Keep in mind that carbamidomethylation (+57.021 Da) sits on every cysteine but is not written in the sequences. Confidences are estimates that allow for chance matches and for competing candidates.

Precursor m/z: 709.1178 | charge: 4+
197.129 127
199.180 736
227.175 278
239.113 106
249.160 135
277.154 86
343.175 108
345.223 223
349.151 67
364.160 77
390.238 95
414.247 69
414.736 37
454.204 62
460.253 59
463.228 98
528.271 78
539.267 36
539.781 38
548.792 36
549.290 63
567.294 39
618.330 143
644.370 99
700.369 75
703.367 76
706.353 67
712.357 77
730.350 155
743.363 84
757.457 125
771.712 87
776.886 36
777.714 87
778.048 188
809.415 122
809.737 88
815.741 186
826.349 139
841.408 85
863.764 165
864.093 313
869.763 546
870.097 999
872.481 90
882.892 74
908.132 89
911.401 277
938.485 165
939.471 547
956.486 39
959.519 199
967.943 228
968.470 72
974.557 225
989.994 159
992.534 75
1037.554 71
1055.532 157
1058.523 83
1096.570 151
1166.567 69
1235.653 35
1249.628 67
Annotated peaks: 345.22 -> y3 +VAR | 460.25 -> y4 +D | 644.37 -> y6 +AL | 757.46 -> y7 +L | 872.48 -> y8 +D | 959.52 -> y9 +S | 1096.57 -> y10 +H | 548.79 -> y10(2+) | 776.89 -> y14(2+) | 841.41 -> y15(2+) +E | 939.47 -> y17(2+) +PV | 989.99 -> y18(2+) +T | 1058.52 -> y19(2+) +H | 777.71 -> y21(3+) +SQ | 869.76 -> y23(3+) +YL | 227.18 -> b2 +LI | 390.24 -> b3 +Y | 539.78 -> y10-H2O(2+) | 703.37 -> y13-H2O(2+) | 199.18 -> a2 | 197.13 -> PV internal | 239.11 -> HT internal | 249.16 -> IY-CO internal | 277.15 -> IY internal | 454.20 -> SQHT internal | 778.05 -> y21(3+) iso1 | 870.10 -> y23(3+) iso1
Peptide: LIYLSQHTPVEEQAQHSDLALDVAR
Probability: 99%
Also possible: none found
Monoisotopic mass: 2832.4406 Da; Backbone bonds with an ion: 15 of 24; From protein: Integrator complex subunit 1 (INTS1, Q8N201); Location: 1067-1091; Neutral mass: 2832.442 Da; Order not fixed by the main ion series: S5-Q6, P9-V10, E12-Q15, A20-L21, V23-R25

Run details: The sample originates from Homo sapiens. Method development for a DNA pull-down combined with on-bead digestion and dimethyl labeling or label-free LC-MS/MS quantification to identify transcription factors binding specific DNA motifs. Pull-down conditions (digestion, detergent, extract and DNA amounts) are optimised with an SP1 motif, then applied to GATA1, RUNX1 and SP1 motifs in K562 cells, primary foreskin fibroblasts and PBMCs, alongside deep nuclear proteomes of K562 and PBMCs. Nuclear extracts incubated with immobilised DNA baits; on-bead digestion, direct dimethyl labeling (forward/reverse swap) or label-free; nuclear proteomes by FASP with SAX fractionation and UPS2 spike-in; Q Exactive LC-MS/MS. Recorded for this sample: material: peripheral blood mononuclear cell nuclear extract; treatment: none (nuclear proteome); extract: nuclear extract, FASP digest; method: label-free, SAX fractionation; fraction: SAX pH 5. Fragmentation was carried out by HCD.